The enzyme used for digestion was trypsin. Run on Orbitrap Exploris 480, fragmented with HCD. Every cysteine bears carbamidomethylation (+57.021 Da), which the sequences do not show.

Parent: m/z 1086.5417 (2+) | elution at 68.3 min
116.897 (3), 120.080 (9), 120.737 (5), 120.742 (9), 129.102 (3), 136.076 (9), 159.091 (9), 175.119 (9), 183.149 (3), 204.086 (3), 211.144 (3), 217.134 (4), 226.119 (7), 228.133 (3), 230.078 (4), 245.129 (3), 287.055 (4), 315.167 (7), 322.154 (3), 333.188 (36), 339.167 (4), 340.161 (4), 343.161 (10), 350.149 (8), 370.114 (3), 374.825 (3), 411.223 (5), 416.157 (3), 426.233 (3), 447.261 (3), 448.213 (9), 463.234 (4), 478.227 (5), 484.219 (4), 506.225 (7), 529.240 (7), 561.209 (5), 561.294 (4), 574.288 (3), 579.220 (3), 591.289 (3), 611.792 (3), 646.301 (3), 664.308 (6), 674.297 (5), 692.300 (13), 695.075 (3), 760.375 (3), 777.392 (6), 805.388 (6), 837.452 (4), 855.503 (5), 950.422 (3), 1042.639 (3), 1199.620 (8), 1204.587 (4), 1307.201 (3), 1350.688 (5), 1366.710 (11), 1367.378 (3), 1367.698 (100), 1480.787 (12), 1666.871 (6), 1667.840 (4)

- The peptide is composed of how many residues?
  Length: 20 residues.

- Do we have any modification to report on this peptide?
  Yes, this peptide carries deamidation on N17.

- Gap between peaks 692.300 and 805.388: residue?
  With a residue mass of 113.084, leucine or isoleucine (L/I) matches the gap of 113.088.

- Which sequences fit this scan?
  GGDIYWIPAGSAFYLLN(+0.98)TGR
Probability correct: 99%

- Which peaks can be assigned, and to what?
  - 120.080: immonium F
- 136.076: immonium Y
- 159.091: immonium W
- 175.119: y1
- 183.149: internal-IP-CO
- 211.144: internal-IP
- 226.119: internal-PAG
- 230.078: b3
- 315.167: a4
- 322.154: internal-YW-CO
- 333.188: y3
- 343.161: b4
- 350.149: internal-YW
- 448.213: y4
- 463.234: internal-IYW
- 478.227: a5
- 506.225: b5
- 561.294: y5
- 664.308: a6
- 674.297: b6-H2O
- 692.300: b6
- 777.392: a7
- 805.388: b7
- 837.452: y7
- 1199.620: y11
- 1350.688: y13-NH3
- 1367.698: y13
- 1480.787: y14
- 1666.871: y15

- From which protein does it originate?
  BnaC04g15710D protein (BnaC04g15710D, A0A078FTS7, Brassica napus), residues 129 to 148; number of other genes with the same peptide: 2.

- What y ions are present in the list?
  y1, y3, y4, y5, y7, y11, y13, y14 and y15.

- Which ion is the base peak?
  You are looking at y13 at m/z 1367.698, which corresponds to the last 13 residues (PAGSAFYLLNTGR), charge 1+.